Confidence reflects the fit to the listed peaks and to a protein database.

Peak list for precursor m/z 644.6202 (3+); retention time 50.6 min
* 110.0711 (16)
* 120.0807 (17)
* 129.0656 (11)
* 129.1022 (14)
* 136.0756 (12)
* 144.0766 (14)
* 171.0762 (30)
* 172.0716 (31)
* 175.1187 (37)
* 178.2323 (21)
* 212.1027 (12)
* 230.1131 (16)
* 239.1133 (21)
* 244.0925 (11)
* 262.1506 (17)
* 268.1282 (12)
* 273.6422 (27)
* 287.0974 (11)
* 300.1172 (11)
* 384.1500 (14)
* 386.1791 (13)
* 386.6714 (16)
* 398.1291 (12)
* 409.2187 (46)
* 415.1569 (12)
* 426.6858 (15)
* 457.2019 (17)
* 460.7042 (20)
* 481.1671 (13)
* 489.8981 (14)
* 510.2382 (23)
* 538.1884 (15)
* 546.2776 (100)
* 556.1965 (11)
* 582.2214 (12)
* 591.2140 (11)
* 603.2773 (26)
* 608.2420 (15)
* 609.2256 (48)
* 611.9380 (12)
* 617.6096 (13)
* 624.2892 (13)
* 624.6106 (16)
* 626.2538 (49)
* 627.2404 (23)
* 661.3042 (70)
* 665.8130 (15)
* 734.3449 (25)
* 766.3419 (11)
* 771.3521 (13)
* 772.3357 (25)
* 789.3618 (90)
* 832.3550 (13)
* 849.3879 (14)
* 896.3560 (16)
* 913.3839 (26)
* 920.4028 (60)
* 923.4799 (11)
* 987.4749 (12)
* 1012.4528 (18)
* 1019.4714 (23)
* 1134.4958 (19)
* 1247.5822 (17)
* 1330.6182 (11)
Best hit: [+43.0058]-QQTHM[+15.9949]LDVMQDHFSR
Certainty: 45%
Measured neutral mass: 1930.839 Da
Assigned peaks:
y1 175.1187
y2 262.1506
y3 409.2187
y4 546.2776
y4++ 273.6422
y5 661.3042
y6 789.3618
y7 920.4028
y7++ 460.7042
y8 1019.4714
y8++ 510.2382
y9 1134.4958
y10 1247.5822
y10++ 624.2892
y12++ 766.3419
b1 172.0716
b7 913.3839
b8 1012.4528
y6-H2O 771.3521
y6-NH3 772.3357
y6-H2O++ 386.1791
y6-NH3++ 386.6714
y11-CH4SO 1330.6182
y12-CH4SO++ 734.3449
b3-NH3 384.1500
b7-CH4SO 849.3879
b7-NH3 896.3560
a1 144.0766
QT-H2O internal 212.1027
QT internal 230.1131
TH internal 239.1133
QD internal 244.0925
imm H 110.0711
imm F 120.0807

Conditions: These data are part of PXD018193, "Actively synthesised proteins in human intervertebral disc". The biological material was derived from Homo sapiens. Experimental condition: material: annulus fibrosus; treatment: ex vivo explant culture with heavy arginine and lysine in hypoxia (1% oxygen); time: 7 days; medium: arginine- and lysine-free alpha-MEM with 10% dialysed FBS, Arg6 and Lys4. Protein cleavage by trypsin. How were the spectra acquired? On Orbitrap Fusion Lumos, using HCD.